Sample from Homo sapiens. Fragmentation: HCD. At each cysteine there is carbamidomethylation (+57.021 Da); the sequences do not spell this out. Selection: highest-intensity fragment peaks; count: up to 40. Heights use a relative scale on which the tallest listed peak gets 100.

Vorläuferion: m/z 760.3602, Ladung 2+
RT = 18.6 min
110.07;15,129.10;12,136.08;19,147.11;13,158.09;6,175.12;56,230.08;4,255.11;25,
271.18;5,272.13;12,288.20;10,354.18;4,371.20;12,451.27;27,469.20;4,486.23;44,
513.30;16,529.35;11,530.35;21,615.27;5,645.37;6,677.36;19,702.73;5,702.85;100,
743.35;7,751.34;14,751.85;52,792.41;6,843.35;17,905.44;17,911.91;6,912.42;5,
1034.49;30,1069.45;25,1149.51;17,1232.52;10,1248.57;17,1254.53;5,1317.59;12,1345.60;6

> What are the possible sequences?
DRVDENNPEYLR
Confidence: 99%
Other candidates: none

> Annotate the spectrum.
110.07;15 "none",129.10;12 "none",136.08;19 "imm. Y",147.11;13 "none",158.09;6 "y1-17",175.12;56 "y1",230.08;4 "none",255.11;25 "b2-17",
271.18;5 "y2-17",272.13;12 "b2",288.20;10 "y2",354.18;4 "b3-17",371.20;12 "b3",451.27;27 "y3",469.20;4 "b4-17",486.23;44 "b4",
513.30;16 "none",529.35;11 "none",530.35;21 "none",615.27;5 "b5",645.37;6 "none",677.36;19 "y5",702.73;5 "none",702.85;100 "y11^2+",
743.35;7 "none",751.34;14 "precursor-18^2+",751.85;52 "precursor-17^2+",792.41;6 "none",843.35;17 "b7",905.44;17 "y7",911.91;6 "none",912.42;5 "none",
1034.49;30 "y8",1069.45;25 "b9",1149.51;17 "y9",1232.52;10 "b10",1248.57;17 "y10",1254.53;5 "none",1317.59;12 "none",1345.60;6 "b11"

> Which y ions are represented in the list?
y1, y2, y3, y5, y7, y8, y9, y10 and y11.

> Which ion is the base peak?
The identity of the m/z 702.85 peak is y11^2+: the last 11 residues (RVDENNPEYLR), charge 2+.

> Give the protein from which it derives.
Alpha-adducin (ADD1, P35611), residues 26 to 37.